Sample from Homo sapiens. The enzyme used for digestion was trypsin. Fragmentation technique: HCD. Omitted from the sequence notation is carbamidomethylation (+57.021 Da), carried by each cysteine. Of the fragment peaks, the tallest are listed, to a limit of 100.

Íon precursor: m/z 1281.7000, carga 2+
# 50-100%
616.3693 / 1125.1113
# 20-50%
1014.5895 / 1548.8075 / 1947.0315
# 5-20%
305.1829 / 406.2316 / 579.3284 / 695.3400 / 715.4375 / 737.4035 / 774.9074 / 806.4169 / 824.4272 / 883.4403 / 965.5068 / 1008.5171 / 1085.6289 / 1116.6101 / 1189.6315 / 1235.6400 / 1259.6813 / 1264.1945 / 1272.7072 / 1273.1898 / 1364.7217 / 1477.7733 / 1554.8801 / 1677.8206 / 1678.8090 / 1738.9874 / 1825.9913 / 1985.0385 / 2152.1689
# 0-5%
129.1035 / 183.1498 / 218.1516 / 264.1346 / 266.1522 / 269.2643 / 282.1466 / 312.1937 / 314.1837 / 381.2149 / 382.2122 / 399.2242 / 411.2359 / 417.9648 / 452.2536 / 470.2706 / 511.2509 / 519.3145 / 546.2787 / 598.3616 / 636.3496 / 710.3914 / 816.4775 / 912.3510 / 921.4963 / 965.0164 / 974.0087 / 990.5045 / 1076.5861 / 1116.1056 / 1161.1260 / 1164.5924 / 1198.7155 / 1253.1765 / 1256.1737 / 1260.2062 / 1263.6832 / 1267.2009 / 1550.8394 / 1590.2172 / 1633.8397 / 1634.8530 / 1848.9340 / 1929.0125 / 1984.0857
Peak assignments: 218.1516: y2, 305.1829: y3, 406.2316: y4, 519.3145: y5, 616.3693: y6, 715.4375: y7, 816.4775: y8, 1014.5895: y10, 1085.6289: y11, 1198.7155: y12, 1554.8801: y16, 1738.9874: y18, 1825.9913: y19, 1984.0857: y21, 2152.1689: y23, 1076.5861: y23(2+), 1125.1113: y24(2+), 1253.1765: y27(2+), 314.1837: b4, 411.2359: b5, 579.3284: b7, 636.3496: b8, 737.4035: b9, 824.4272: b10, 921.4963: b11, 1008.5171: b12, 1477.7733: b17, 1548.8075: b18, 774.9074: b18(2+), 1947.0315: b22, 974.0087: b22(2+), 129.1035: y1-H2O, 598.3616: y6-H2O, 1116.1056: y24-H2O(2+), 1116.6101: y24-NH3(2+), 806.4169: b10-H2O, 990.5045: b12-H2O, 1929.0125: b22-H2O, 965.0164: b22-H2O(2+), 965.5068: b22-NH3(2+), 1272.7072: parent-H2O(2+), 1273.1898: parent-NH3(2+), 264.1346: int(PSP-H2O), 266.1522: int(APP), 282.1466: int(PSP), 312.1937: int(PIT), 399.2242: int(PTTV), 511.2509: int(PPAGTS)
Hits:
1) GKGAPPAGTSPSPGTTLAPTTVPITSAK [99%]
Elemental formula: C112H188N30O38; Cleavages seen: 19 of 27; From protein: Beta-crystallin B1 (CRYBB1, P53674); Residues: 23-50; Species: Homo sapiens; Stretches of unproven order: K2-A4, P6-A7, P13-T16, P19-T20, A27-K28